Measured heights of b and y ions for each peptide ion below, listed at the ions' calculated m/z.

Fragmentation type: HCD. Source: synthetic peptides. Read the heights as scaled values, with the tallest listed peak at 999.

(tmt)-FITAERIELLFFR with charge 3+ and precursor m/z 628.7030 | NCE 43
175.119 <999> "y1"
322.187 <170> "y2"
377.239 <569> "b1"
469.256 <190> "y3"
474.279 <170> "b6²⁺"
490.323 <430> "b2"
530.821 <40> "b7²⁺"
547.329 <170> "y8²⁺"
582.340 <270> "y4"
591.370 <430> "b3"
595.343 <599> "b8²⁺"
647.369 <40> "y10²⁺"
651.885 <280> "b9²⁺"
662.407 <300> "b4"
695.424 <400> "y5"
697.893 <40> "y11²⁺"
708.427 <160> "b10²⁺"
754.435 <50> "y12²⁺"
781.961 <40> "b11²⁺"
791.450 <210> "b5"
824.466 <360> "y6"
855.495 <30> "b12²⁺"
937.551 <290> "y7"
947.551 <60> "b6"
1189.678 <40> "b8"
1302.762 <30> "b9"

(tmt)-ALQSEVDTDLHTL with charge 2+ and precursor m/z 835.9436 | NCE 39
233.150 <40> "y2"
301.207 <250> "b1"
370.208 <190> "y3"
414.291 <270> "b2"
542.350 <310> "b3"
629.382 <140> "b4"
719.872 <60> "b11²⁺"
758.425 <599> "b5"
770.396 <60> "b12²⁺"
857.493 <280> "b6"
972.520 <320> "b7"
1073.568 <60> "b8"
1188.595 <999> "b9"
1301.679 <260> "b10"

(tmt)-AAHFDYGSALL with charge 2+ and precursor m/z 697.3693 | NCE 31
132.102 <41> "y1"
245.186 <143> "y2"
372.244 <82> "b2"
386.203 <999> "b5²⁺"
467.735 <530> "b6²⁺"
496.245 <958> "b7²⁺"
509.303 <306> "b3"
539.761 <958> "b8²⁺"
575.280 <571> "b9²⁺"
631.822 <82> "b10²⁺"
656.372 <82> "b4"
771.399 <265> "b5"
934.462 <61> "b6"
991.484 <82> "b7"
1078.516 <61> "b8"
1149.553 <82> "b9"

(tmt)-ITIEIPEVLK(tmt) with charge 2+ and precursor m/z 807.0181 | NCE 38
343.254 <500> "b1"
376.276 <480> "y1"
407.765 <10> "y5²⁺"
444.302 <420> "b2"
489.360 <270> "y2"
557.386 <220> "b3"
585.371 <10> "y8²⁺"
588.428 <180> "y3"
686.429 <999> "b4"
717.471 <40> "y4"
799.513 <490> "b5"
814.524 <959> "y5"
896.565 <10> "b6"
927.608 <130> "y6"
1025.608 <60> "b7"
1056.650 <90> "y7"
1124.676 <40> "b8"
1169.734 <40> "y8"
1237.760 <20> "b9"
1270.782 <100> "y9"

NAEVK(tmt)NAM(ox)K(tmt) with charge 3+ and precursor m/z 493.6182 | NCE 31
186.087 <749> "b2"
262.159 <40> "y2²⁺"
297.678 <140> "y3²⁺"
315.130 <529> "b3"
376.276 <829> "y1"
414.198 <90> "b4"
478.772 <190> "b7²⁺"
523.311 <939> "y2"
533.328 <999> "y5²⁺"
582.862 <619> "y6²⁺"
594.348 <410> "y3"
647.384 <619> "y7²⁺"
682.902 <50> "y8²⁺"
708.391 <410> "y4"
771.456 <130> "b5"